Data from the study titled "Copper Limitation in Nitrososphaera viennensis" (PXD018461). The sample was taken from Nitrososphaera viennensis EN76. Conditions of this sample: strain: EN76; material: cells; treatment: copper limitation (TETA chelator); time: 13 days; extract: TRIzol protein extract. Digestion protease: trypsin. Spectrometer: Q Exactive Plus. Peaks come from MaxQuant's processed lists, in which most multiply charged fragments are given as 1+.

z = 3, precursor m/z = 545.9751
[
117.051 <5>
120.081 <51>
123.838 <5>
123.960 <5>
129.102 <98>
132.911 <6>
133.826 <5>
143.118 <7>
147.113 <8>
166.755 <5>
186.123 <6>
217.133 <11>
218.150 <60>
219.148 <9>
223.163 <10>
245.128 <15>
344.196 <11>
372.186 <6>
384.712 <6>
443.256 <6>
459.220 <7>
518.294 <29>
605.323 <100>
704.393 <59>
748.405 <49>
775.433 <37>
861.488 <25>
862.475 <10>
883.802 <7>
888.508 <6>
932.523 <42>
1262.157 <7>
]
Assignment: KPFVFELAVSGKDAK
Probability: 0.99
Could also be: none
Mods: none; Precursor mass error: +0.2 ppm; Share of listed intensity explained: 86%; Bond coverage: 7 of 14; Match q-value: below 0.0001; Protein match: 50S ribosomal protein L3 (rpl3p, A0A060HGI5); Neutral mass: 1634.903 Da
Matched peaks: 147.113 -> y1, 218.150 -> y2, 518.294 -> y5, 605.323 -> y6, 704.393 -> y7, 775.433 -> y8, 888.508 -> y9, 748.405 -> b6, 861.488 -> b7, 932.523 -> b8, 129.102 -> y1-H2O, 186.123 -> int(GK), 217.133 -> int(PF-CO), 245.128 -> int(PF), 344.196 -> int(PFV), 372.186 -> int(GKDA), 120.081 -> immonium F